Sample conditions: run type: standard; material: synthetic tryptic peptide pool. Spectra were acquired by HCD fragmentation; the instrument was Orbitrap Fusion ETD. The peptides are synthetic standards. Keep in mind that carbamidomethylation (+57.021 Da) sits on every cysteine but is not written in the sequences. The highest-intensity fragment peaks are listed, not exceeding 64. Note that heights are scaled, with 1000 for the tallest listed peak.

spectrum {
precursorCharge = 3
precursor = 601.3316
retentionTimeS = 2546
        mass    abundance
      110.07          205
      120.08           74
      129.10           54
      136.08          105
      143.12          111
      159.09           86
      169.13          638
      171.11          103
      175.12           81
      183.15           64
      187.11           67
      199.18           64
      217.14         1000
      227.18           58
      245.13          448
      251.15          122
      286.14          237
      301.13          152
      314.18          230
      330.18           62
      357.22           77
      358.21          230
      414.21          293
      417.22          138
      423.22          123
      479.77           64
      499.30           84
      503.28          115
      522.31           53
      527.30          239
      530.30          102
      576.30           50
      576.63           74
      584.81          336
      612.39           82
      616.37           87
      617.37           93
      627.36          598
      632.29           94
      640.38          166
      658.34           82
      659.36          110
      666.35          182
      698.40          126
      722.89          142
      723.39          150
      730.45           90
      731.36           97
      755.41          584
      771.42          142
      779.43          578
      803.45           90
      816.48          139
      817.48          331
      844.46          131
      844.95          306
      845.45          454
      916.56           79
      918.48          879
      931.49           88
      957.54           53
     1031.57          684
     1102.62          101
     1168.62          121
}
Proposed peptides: {"IMILYHLYGAPIQNR": 0.99}
Precursor mass error: +1.2 ppm | Intensity explained: 69% | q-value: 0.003
Explained peaks: 217.14 = a2 | 918.48 = y8 | 1031.57 = y9 | 627.36 = y5 | 755.41 = y7 | 779.43 = y13^2 | 845.45 = y14^2 iso1 | 245.13 = b2 | 584.81 = y10^2 | 844.95 = y14^2 | 414.21 = internal LYH | 527.30 = internal ILYH | 358.21 = b3 | 314.18 = y5^2 | 110.07 = imm H | 666.35 = y11^2 | 301.13 = internal YH | 723.39 = y12^2 iso1 | 722.89 = y12^2 | 771.42 = b6 | 417.22 = y3 | 698.40 = y6 | 251.15 = internal HL | 1168.62 = y10 | 136.08 = imm Y | 530.30 = y4 | 175.12 = y1 | 199.18 = internal IL-CO | 227.18 = internal IL | 576.30 = y10-NH3^2